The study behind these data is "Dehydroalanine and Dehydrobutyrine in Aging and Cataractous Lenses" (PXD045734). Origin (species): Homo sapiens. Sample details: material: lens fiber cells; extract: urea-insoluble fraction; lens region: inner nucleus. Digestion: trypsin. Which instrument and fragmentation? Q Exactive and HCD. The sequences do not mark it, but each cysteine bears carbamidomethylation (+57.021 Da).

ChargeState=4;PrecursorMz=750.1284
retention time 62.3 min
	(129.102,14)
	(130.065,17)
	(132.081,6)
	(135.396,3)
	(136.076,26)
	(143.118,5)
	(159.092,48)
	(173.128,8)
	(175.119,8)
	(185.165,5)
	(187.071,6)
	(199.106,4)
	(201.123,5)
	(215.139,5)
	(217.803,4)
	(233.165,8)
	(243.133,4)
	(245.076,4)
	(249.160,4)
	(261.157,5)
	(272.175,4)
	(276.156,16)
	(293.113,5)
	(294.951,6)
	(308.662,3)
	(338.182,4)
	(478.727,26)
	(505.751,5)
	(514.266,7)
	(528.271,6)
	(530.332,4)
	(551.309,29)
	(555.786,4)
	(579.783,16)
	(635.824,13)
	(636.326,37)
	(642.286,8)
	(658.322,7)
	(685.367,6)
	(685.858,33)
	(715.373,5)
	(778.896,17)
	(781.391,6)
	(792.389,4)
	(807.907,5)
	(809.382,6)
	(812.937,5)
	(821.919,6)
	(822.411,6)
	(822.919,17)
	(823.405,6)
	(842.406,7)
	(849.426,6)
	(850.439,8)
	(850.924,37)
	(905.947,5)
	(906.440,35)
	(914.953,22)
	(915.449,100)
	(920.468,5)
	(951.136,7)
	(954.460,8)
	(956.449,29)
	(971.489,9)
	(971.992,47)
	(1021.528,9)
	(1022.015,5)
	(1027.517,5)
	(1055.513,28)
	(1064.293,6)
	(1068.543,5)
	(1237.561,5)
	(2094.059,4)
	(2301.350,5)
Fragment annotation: y(1) +R (175.119), y(4) +YRG (551.309), y(4)^2+ (276.156), y(9)^2+ (579.783), y(10)^2+ +L (636.326), y(11)^2+ +V (685.858), y(12)^2+ +W (778.896), y(13)^2+ +S (822.411), y(14)^2+ +G (850.924), y(15)^2+ +E (915.449), y(16)^2+ +L (971.992), y(17)^2+ +V (1021.528), b(5) (642.286), b(7) +SL (842.406), b(8) +N (956.449), b(8)^2+ (478.727), b(9) +V (1055.513), b(9)^2+ (528.271), b(16)^2+ (920.468), y(7)-NH3 (849.426), y(15)-H2O^2+ (906.440), a(9) (1027.517), internal SL-CO (173.128), internal EG (187.071), internal SL (201.123), internal EI-CO (215.139), internal EI (243.133), internal N[Deamidated]E (245.076), internal YE (293.113), internal IHS (338.182), imm. Y (136.076), imm. W (159.092)
Shortlist:
- FN[Deamidated]EIHSLNVLEGSWVLYELSN[Deamidated]YRGR, 0.95
Monoisotopic mass: 2996.4668 Da
Cleavages seen: 13 of 24
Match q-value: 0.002
Protein match: Gamma-crystallin D (CRYGD, P07320)
Precursor neutral mass: 2996.484 Da